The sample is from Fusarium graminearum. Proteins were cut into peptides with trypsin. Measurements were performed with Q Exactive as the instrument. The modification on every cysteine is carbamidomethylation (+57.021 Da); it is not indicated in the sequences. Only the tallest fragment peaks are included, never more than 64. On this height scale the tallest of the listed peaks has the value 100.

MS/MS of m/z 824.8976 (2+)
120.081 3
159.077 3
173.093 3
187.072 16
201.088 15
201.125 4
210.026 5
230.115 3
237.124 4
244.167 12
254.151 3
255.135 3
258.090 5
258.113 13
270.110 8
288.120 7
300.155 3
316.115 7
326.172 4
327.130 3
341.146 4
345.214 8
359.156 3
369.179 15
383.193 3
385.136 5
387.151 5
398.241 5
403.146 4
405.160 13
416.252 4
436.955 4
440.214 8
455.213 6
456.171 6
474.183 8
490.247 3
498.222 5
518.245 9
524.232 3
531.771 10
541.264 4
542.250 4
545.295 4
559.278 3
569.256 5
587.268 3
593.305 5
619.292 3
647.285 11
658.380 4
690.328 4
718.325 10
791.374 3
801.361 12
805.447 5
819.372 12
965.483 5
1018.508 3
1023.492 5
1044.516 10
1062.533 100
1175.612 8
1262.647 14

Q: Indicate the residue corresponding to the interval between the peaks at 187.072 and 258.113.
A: gap=71.041; residue=alanine (A); residue mass=71.037

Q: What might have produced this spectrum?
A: ADAESLPCFLEATPK
ID confidence: secure, 99%

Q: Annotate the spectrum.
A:
244.167  y2
345.214  y3
416.252  y4
545.295  y5
658.380  y6
805.447  y7
965.483  y8
1062.533  y9
531.771  y9^2
1175.612  y10
1262.647  y11
187.072  b2
258.113  b3
387.151  b4
474.183  b5
587.268  b6
398.241  y4-H2O
1044.516  y9-H2O
456.171  b5-H2O
569.256  b6-H2O
159.077  a2
230.115  a3
359.156  a4
173.093  AT internal
201.088  AE internal
201.125  SL internal
258.090  PC internal
270.110  AES-H2O internal
288.120  AES internal
316.115  DAE internal
403.146  DAES internal
405.160  PCF internal
518.245  LPCF internal
647.285  PCFLE internal
718.325  PCFLEA internal
120.081  F immonium